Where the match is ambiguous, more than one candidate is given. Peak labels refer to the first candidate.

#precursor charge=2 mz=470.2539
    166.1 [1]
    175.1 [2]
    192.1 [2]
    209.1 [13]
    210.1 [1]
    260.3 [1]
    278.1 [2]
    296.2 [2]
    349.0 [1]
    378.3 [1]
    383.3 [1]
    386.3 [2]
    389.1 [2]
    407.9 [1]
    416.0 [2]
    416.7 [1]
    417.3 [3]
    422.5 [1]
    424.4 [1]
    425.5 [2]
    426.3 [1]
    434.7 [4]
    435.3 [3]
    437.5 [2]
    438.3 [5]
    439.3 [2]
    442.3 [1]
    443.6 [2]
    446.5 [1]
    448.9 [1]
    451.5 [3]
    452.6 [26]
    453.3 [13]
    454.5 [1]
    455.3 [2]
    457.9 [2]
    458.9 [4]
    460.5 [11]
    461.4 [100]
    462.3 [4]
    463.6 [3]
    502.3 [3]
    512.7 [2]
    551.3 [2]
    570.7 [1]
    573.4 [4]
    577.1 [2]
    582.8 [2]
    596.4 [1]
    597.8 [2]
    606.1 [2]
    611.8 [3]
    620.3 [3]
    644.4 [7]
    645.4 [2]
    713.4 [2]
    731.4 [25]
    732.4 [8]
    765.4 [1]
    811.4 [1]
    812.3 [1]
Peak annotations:
| m/z | ion |
|---|---|
| 502.3 | y4 |
| 573.4 | y5 +A |
| 644.4 | y6 +A |
| 731.4 | y7 +S |
| 209.1 | b2 +AH |
| 296.2 | b3 +S |
| 438.3 | b5 +AA |
| 278.1 | b3-18 |
| 461.4 | precursor-18(2+) |
| 439.3 | b5 13C |
| 645.4 | y6 13C |
| 732.4 | y7 13C |
Peptide: AHSAALVDR
Certainty: 99%
Mods: none | Monoisotopic mass: 938.4934 Da | Precursor mass error: -0.1 ppm | Intensity explained: 56% | Bonds covered: 4 of 8 | Measured neutral mass: 938.493 Da

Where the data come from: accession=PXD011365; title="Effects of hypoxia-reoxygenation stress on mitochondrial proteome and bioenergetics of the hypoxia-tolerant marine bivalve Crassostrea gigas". The sample was obtained from Magallana gigas. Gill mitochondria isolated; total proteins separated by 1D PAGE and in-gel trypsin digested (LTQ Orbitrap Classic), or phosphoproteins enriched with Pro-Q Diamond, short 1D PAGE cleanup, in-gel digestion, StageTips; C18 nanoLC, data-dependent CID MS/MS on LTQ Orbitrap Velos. Sample details: material: gill mitochondria; extract: phosphoprotein-enriched mitochondrial proteins. Proteins were proteolysed with trypsin. Peptides were fragmented with CID. The fragment scans are low resolution (about ±0.5 m/z).